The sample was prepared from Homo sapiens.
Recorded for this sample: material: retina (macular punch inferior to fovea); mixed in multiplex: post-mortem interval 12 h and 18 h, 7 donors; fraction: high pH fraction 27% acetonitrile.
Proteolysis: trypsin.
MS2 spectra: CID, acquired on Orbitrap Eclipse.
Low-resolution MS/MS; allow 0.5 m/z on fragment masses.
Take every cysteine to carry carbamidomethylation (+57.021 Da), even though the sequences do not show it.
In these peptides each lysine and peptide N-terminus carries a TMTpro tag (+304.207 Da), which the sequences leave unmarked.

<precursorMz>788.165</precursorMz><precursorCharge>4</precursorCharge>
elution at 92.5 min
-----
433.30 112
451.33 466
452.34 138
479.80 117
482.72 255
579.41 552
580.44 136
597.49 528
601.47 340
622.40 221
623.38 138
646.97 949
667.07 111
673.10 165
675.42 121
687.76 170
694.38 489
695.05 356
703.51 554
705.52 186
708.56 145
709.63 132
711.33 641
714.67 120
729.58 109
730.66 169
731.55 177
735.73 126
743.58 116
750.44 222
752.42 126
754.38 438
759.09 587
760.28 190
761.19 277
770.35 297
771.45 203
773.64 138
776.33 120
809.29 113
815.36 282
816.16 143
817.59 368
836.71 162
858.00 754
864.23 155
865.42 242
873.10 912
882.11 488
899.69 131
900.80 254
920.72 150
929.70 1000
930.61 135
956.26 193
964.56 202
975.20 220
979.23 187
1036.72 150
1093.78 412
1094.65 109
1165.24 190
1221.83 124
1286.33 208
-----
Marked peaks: 451.33 -> y1 +K, 579.41 -> y2 +Q, 708.56 -> y3 +E, 479.80 -> y5^2+ +HL, 601.47 -> y7^2+ +DQ, 759.09 -> y9^2+ +EW, 815.36 -> y10^2+ +L, 873.10 -> y11^2+ +D, 929.70 -> y12^2+ +L, 979.23 -> y13^2+ +V, 1036.72 -> y14^2+ +D, 1093.78 -> y15^2+ +N, 622.40 -> b3 +FAV, 750.44 -> b4 +Q, 865.42 -> b5 +D, 964.56 -> b6 +V, 597.49 -> b8^2+ +ND, 703.51 -> b10^2+ +VL, 761.19 -> b11^2+ +D, 817.59 -> b12^2+ +L, 882.11 -> b13^2+ +E, 975.20 -> b14^2+ +W, 1165.24 -> b17^2+ +DQH, 1221.83 -> b18^2+ +L, 1286.33 -> b19^2+ +E, 433.30 -> y1-H2O or b5^2+, 694.38 -> b10-H2O^2+ or y8^2+, 580.44 -> y2 iso1
Sequence: FAVQDVNDVLDLEWDQHLEQK - 0.99
Modified residues: only the fixed ones | Intensity explained: 55% | Bonds covered: 17 of 20 | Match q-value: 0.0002 | Taxon: Homo sapiens | Observed mass: 3148.631 Da | Residues whose order the peaks leave open: F1-V3, D15-Q16